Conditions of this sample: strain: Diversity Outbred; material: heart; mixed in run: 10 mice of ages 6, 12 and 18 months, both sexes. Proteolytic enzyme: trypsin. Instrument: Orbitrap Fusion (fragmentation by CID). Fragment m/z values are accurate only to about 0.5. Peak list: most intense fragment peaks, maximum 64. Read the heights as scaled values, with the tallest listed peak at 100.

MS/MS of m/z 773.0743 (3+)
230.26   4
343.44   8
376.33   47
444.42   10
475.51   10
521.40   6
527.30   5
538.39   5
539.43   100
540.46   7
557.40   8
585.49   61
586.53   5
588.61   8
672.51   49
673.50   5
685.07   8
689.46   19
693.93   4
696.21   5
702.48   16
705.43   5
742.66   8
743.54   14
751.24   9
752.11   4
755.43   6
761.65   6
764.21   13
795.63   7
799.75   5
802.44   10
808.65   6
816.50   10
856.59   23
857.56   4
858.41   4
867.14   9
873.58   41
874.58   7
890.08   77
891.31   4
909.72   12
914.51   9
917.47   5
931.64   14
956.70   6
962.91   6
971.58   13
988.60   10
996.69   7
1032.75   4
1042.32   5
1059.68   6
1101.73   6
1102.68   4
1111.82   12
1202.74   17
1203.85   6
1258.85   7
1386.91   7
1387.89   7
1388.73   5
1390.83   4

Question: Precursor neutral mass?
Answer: 2316.201 Da. Working: subtract the proton mass 1.00728 from the m/z, then multiply by 3.

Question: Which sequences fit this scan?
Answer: [+229.1629]-LEIPLNSDFQDNYYK[+229.1629] (99%)

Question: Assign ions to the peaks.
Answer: 343.44 is b_1; 376.33 is y_1; 444.42 is a_2; 521.40 is y_2-H2O; 539.43 is y_2; 540.46 is y_2 13C; 557.40 is a_3; 585.49 is b_3; 586.53 is b_3 13C; 685.07 is b_10-H2O++; 693.93 is b_10++; 702.48 is y_3; 742.66 is b_11-H2O++; 795.63 is b_5; 808.65 is b_12++; 816.50 is y_4; 867.14 is y_12++; 890.08 is b_13++; 909.72 is b_6; 914.51 is y_5-NH3 or y_13-H2O++; 931.64 is y_5; 971.58 is b_14++; 996.69 is b_7; 1059.68 is y_6; 1111.82 is b_8; 1258.85 is b_9; 1386.91 is b_10; 1387.89 is b_10 13C

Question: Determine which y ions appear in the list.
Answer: y1, y2, y3, y4, y5, y6 and y12.

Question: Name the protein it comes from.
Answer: Macrophage colony-stimulating factor 1 receptor (Csf1r, P09581), residues 244 to 258.

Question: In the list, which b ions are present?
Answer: b1, b3, b5, b6, b7, b8, b9, b10, b12, b13 and b14.

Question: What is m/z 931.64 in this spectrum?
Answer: The peak at m/z 931.64 comes from y_5, that is, the last 5 residues (DNYYK), charge 1+.